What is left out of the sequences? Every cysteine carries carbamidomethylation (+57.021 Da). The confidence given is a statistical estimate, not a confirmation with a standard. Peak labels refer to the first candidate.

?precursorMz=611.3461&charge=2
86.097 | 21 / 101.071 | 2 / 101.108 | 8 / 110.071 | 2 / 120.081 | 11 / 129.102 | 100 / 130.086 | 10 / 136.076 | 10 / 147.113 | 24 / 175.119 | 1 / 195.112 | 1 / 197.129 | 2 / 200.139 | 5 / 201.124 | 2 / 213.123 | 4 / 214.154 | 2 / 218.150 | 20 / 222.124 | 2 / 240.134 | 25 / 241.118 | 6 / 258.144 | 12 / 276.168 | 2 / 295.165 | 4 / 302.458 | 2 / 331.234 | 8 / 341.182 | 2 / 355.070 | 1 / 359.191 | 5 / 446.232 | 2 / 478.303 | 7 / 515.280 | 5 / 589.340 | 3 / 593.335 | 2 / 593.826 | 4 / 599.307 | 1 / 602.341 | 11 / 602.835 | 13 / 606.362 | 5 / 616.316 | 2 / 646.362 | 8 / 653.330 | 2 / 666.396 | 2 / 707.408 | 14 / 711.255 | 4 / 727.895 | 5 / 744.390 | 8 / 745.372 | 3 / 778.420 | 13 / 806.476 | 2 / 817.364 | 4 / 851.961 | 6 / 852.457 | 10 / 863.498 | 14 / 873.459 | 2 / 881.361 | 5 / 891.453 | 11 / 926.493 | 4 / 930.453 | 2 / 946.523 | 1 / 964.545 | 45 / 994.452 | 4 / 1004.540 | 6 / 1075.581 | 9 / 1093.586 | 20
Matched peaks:
129.102  y1-H2O
964.545  y9
240.134  b2-H2O
147.113  y1
86.097  imm L/I
1093.586  y10
218.150  y2
863.498  y8
707.408  y6
602.835  p-NH3++
258.144  b2
891.453  b8
120.081  imm F
602.341  p-H2O++
130.086  y1-NH3
1075.581  b10
101.108  a1
331.234  y3
744.390  b7
478.303  y4
1004.540  b9
241.118  b2-NH3
515.280  b5
359.191  b3
200.139  y2-H2O
606.362  y5
446.232  b8++
201.124  y2-NH3
806.476  y7
341.182  b3-H2O
101.071  imm Q
599.307  b6-NH3
Sequences that fit:
* KETGVTQFLAK	firm
Molecular formula: C55H92N14O17
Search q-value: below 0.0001
Order taken from the database: none

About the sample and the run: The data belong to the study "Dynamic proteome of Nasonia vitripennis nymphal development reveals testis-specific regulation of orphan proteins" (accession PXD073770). Organism(s): Nasonia vitripennis. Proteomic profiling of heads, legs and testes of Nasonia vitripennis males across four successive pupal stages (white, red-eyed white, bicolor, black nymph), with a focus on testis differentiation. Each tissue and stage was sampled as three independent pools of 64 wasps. For digestion, trypsin was used. MS/MS acquired on Q Exactive HF.